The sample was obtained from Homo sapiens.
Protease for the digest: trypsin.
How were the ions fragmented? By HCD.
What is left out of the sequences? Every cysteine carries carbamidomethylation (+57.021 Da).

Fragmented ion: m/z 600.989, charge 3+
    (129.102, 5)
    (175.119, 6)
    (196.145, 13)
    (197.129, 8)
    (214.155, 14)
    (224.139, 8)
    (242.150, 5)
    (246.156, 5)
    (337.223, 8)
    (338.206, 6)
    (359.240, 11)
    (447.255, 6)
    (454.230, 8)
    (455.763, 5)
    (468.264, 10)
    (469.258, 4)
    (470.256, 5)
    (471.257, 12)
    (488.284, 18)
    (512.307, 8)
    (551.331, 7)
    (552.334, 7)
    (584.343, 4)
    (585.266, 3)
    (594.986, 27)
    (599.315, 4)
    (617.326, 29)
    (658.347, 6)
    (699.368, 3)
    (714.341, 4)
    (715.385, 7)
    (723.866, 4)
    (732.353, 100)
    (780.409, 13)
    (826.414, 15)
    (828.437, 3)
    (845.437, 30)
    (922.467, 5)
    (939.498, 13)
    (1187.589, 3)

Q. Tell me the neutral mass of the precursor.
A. Computed: 1799.945 Da. Method: (m/z − 1.00728) × 3.

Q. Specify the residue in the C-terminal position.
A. Arginine (R).

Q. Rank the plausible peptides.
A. QILMKDNLIDEELAR
Confidence in the match: 99%

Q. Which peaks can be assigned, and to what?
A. 732.35 -> y6, 845.44 -> y7, 617.33 -> y5, 594.99 -> prec-H2O³⁺, 488.28 -> y4, 826.41 -> b7-NH3, 214.16 -> a2, 780.41 -> y13²⁺, 939.50 -> b8-NH3, 471.26 -> y4-NH3, 359.24 -> y3, 468.26 -> b4-H2O, 337.22 -> b3-H2O, 224.14 -> b2-H2O, 338.21 -> b3-NH3, 175.12 -> y1, 658.35 -> y11²⁺, 246.16 -> y2, 470.26 -> b8-NH3²⁺, 242.15 -> b2, 599.32 -> y5-H2O, 723.87 -> y12²⁺, 714.34 -> y6-H2O, 828.44 -> y14-NH3²⁺, 1187.59 -> y10